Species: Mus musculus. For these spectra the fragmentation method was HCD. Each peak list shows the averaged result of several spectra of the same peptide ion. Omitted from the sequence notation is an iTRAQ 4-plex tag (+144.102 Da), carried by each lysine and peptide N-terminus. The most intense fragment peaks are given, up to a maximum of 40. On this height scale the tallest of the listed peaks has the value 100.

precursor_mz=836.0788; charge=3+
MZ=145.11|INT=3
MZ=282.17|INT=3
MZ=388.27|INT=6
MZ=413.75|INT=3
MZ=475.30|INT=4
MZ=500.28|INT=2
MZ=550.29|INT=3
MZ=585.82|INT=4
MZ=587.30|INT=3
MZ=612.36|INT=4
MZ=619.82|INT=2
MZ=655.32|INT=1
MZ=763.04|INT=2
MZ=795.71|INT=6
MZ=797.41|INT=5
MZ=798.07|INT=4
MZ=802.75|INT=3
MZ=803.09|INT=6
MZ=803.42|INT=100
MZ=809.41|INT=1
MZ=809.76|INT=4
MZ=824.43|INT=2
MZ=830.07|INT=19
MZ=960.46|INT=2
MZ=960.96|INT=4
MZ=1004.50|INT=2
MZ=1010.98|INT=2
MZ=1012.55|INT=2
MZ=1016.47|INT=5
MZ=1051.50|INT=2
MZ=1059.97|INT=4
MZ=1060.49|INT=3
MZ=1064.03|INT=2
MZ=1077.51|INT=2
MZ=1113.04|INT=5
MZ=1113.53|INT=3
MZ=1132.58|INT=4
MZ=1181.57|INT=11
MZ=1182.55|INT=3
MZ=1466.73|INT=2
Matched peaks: 388.27 (y2 +PK) | 475.30 (y3 +S) | 612.36 (y4 +H) | 413.75 (y6(2+) +TL) | 1012.55 (y8 +GE) | 550.29 (y9(2+) +S) | 585.82 (y10(2+) +A) | 960.46 (y17(2+)) | 1077.51 (y19(2+) +FS) | 1113.04 (y20(2+) +A) | 282.17 (b1 +H) | 500.28 (b3 +AF) | 587.30 (b4 +S) | 1016.47 (b18(2+)) | 1059.97 (b19(2+) +S) | 1064.03 (y20-H3PO4(2+)) | 619.82 (b11-H3PO4(2+)) | 655.32 (b12-H3PO4(2+)) | 1010.98 (b19-H3PO4(2+)) | 803.42 (p-H3PO4(3+)) | 830.07 (p-H2O(3+)) | 145.11 (intact tag) | 960.96 (y17(2+) M+1) | 1113.53 (y20(2+) M+1)
Leading candidate: HAFSPVASVES(+79.97)ASGETLHSPK (confidence 0.50) or HAFSPVAS(+79.97)VESASGETLHSPK (confidence 0.40) or HAFS(+79.97)PVASVESASGETLHSPK (confidence 0.10)
The fragments leave the site open.
Species: Mus musculus